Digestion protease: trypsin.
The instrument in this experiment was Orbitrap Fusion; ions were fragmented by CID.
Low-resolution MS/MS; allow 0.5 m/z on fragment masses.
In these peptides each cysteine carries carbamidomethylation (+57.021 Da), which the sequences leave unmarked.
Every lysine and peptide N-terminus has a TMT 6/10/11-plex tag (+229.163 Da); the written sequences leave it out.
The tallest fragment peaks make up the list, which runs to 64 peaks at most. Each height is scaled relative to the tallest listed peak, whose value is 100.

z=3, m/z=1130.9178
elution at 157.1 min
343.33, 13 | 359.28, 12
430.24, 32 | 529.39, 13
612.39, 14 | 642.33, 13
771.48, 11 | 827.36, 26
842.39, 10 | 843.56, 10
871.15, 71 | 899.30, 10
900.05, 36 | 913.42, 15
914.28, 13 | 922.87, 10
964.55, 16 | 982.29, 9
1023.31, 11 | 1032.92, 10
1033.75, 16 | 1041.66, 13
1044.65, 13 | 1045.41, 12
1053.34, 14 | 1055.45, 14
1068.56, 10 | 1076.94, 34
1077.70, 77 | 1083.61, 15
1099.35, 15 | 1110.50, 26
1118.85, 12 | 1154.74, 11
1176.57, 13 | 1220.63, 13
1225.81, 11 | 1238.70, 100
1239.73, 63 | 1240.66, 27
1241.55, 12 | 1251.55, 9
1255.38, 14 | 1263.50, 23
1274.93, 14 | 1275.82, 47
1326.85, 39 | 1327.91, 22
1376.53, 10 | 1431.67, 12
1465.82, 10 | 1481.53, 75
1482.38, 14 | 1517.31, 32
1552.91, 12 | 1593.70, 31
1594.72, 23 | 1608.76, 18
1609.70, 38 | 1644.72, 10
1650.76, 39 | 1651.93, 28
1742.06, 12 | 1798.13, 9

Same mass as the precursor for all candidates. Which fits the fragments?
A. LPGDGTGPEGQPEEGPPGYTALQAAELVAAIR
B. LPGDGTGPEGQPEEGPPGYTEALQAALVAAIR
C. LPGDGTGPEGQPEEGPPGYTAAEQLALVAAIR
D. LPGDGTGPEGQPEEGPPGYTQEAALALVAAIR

The answer is A, LPGDGTGPEGQPEEGPPGYTALQAAELVAAIR.

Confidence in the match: very high, 99%
Fragment annotation:
343.33  b1
359.28  y3
430.24  y4
529.39  y5
612.39  b4
642.33  y6
771.48  y7
827.36  b7
842.39  y8
871.15  y17(2+)
899.30  y18(2+)
913.42  y9
922.87  b17(2+)
1032.92  b19(2+)
1041.66  y10
1076.94  y21(2+)
1083.61  b20(2+)
1110.50  b10
1118.85  b21(2+)
1154.74  y11
1220.63  b11-18
1225.81  y12 or y24-17(2+)
1238.70  b11
1326.85  y13
1327.91  y13 M+1
1431.67  b27(2+)
1481.53  b28(2+)
1593.70  b14
1594.72  b14 M+1
1608.76  b31(2+)
1650.76  b15
1651.93  b15 M+1